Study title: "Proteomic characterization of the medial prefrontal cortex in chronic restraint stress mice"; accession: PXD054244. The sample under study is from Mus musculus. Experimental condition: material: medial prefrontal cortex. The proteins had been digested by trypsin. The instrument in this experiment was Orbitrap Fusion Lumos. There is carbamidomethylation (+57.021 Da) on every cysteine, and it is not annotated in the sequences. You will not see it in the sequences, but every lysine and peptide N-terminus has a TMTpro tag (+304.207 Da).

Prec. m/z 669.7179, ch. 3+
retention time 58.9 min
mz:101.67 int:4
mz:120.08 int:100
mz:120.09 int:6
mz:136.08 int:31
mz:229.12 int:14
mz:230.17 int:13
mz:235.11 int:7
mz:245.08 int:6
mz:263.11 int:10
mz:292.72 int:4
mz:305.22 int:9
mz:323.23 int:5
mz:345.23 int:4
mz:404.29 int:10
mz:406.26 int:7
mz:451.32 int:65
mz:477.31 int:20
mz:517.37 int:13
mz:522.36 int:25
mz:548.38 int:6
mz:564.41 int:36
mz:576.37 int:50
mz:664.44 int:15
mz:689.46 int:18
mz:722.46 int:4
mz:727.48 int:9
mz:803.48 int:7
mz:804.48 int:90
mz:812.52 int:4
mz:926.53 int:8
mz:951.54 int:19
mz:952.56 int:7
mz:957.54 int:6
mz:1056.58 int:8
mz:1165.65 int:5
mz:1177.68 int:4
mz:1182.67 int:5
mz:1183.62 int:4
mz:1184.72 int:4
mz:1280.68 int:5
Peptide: TAVLDFVDDYLK - 0.99
Formula: C81[13C]14H149N15[15N]4O27; Monoisotopic mass: 2006.1221 Da; Intensity explained: 77%; Protein: Syntaxin-18 (Stx18, Q8VDS8); Position in protein: 132-143; Residues the ladder does not order: none
Labelled peaks:
- imm F, 120.08
- imm Y, 136.08
- int. LD, 229.12
- int. DF-CO, 235.11
- int. DF, 263.11
- tag ion, 305.22
- b1, 406.26
- y1, 451.32
- b2, 477.31
- a3, 548.38
- y2, 564.41
- b3, 576.37
- b4, 689.46
- y3, 727.48
- b5, 804.48
- b6, 951.54
- y5, 957.54
- y6, 1056.58
- b8, 1165.65
- b9, 1280.68